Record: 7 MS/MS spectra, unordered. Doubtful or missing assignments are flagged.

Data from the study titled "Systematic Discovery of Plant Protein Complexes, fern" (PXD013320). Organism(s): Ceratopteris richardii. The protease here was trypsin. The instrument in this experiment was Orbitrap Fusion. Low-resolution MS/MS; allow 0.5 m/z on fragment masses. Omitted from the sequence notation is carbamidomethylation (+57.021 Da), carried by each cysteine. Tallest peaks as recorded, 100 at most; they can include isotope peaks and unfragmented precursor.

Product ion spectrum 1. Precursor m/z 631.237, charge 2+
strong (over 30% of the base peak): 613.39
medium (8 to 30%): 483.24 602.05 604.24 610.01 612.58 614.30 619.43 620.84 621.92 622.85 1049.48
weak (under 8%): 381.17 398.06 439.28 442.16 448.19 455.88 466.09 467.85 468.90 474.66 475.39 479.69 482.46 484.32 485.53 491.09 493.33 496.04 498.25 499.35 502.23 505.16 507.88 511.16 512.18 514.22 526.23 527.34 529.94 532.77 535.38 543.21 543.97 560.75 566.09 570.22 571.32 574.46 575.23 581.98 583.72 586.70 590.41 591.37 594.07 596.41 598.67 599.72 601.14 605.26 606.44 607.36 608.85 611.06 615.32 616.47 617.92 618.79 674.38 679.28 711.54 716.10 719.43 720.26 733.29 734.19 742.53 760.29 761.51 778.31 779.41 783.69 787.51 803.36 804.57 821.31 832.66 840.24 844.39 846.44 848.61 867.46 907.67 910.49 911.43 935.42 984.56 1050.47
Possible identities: no peptide assigned

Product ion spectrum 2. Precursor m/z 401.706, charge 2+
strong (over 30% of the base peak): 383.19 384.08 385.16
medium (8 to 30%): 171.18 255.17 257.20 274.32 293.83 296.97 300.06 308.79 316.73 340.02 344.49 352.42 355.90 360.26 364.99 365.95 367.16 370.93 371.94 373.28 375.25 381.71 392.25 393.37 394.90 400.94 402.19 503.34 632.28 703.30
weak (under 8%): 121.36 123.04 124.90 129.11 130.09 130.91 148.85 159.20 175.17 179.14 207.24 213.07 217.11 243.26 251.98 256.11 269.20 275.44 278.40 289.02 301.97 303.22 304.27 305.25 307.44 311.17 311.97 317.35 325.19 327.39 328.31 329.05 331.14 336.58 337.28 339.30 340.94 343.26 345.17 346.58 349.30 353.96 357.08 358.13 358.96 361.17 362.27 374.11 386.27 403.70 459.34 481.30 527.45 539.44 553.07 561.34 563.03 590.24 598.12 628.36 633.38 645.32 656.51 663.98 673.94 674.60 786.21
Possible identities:
1. VAEQAER (medium)
Matched peaks: 171.18 b2+; 175.17 y1+; 300.06 b3+; 304.27 y2+; 316.73 y5++; 352.42 y6++; 375.25 y3+; 481.30 b5-H2O+; 503.34 y4+; 628.36 b6+; 632.28 y5+; 633.38 y5+ M+1; 703.30 y6+

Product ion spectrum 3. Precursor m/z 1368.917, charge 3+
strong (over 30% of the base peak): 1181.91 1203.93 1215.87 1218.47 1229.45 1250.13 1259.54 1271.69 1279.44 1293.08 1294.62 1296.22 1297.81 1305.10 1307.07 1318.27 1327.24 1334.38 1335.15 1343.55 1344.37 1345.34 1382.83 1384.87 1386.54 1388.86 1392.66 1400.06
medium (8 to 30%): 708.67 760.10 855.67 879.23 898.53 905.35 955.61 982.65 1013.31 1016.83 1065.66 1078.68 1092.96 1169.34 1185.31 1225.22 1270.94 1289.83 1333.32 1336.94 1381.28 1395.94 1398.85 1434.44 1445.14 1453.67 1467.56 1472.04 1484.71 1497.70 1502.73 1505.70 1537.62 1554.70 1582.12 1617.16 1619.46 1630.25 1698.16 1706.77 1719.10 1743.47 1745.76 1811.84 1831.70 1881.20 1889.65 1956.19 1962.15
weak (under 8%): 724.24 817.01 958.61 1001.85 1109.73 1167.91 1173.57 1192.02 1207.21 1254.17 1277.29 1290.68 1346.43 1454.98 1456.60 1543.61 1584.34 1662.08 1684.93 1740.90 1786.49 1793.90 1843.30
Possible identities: unknown

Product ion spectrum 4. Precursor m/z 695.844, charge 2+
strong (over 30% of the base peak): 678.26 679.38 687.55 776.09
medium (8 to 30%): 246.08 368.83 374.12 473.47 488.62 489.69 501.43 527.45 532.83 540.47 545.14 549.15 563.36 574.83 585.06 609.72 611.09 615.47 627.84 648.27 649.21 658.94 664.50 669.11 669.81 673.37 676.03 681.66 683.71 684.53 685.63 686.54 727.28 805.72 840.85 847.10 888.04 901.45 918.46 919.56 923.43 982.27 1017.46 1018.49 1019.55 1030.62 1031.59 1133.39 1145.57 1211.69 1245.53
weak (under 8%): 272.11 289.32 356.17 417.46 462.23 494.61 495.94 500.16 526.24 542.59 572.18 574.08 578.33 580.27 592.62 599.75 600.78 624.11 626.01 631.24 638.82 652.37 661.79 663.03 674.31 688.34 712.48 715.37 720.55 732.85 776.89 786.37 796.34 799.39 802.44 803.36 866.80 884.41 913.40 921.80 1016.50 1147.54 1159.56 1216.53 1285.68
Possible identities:
1. GSSENNETVVQVK (fairly high)
Elemental formula: C56H95N17O24 | Protein: 3-methyl-2-oxobutanoate hydroxymethyltransferase (KP509_35G053100, A0A8T2QFN1) | Location: 349-361
Matched peaks: 246.08 y2+; 356.17 y3-H2O+; 374.12 y3+; 473.47 y4+; 580.27 y10++; 673.37 y6+; 901.45 b9-NH3+; 918.46 b9+; 1017.46 b10+; 1018.49 b10+ M+1; 1030.62 y9+; 1145.57 b11+; 1159.56 y10+

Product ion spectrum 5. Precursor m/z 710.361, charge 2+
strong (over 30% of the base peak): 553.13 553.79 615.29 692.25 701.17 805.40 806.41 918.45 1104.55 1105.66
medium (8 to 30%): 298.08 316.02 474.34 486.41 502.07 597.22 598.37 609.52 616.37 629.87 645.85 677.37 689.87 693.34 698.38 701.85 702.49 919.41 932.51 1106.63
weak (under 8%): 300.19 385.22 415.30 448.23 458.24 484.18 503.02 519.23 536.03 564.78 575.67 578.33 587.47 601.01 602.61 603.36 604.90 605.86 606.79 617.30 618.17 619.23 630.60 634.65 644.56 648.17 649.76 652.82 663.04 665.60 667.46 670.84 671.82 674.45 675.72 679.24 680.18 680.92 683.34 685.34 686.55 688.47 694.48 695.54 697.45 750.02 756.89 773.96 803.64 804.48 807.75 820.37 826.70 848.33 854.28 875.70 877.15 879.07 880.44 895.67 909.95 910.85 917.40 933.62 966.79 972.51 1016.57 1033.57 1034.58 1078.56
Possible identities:
1. DSIWIPLFDADK (medium)
Matched peaks: 298.08 b3-H2O+; 316.02 b3+; 448.23 y4+; 484.18 b4-H2O+; 502.07 b4+; 503.02 b4+ M+1; 553.13 y9++; 597.22 b5-H2O+; 609.52 y10++; 615.29 b5+; 616.37 b5+ M+1; 701.17 parent-H2O++; 805.40 y7+; 806.41 y7+ M+1; 918.45 y8+; 919.41 y8+ M+1; 972.51 b8+; 1104.55 y9+; 1105.66 y9+ M+1

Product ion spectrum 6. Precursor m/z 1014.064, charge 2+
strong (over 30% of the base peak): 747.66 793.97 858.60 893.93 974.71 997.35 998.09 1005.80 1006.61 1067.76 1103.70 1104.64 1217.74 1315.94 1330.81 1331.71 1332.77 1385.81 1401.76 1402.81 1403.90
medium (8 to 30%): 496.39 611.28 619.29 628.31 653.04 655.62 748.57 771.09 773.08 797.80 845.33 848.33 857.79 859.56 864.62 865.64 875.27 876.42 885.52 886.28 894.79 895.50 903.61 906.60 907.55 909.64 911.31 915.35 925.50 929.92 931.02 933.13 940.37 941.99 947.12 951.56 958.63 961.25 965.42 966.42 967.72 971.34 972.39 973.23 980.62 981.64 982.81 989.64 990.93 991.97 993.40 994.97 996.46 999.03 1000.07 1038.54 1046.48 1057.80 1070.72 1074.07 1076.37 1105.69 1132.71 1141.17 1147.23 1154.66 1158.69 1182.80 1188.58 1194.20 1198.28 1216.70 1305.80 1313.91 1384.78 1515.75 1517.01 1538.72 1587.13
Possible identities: unidentified

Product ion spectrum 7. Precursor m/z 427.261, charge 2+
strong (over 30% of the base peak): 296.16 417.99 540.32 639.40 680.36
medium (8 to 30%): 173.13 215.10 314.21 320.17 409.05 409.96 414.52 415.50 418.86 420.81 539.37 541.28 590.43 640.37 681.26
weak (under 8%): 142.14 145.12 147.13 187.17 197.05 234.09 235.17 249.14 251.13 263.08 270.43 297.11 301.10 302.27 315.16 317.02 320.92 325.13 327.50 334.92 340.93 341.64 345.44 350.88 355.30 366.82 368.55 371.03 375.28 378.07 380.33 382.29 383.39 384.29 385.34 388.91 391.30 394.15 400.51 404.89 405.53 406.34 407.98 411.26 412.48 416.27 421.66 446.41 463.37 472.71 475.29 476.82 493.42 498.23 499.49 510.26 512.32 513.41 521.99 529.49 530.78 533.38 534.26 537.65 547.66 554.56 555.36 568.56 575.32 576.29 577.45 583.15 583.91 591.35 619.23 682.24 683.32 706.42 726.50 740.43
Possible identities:
1. ITVPGAPAK (medium)
Matched peaks: 147.13 y1+; 187.17 a2+; 215.10 b2+; 296.16 b3-H2O+; 314.21 b3+; 320.17 y7++; 411.26 b4+; 417.99 parent-H2O++; 539.37 b6+; 540.32 y6+; 541.28 y6+ M+1; 639.40 y7+; 640.37 y7+ M+1; 740.43 y8+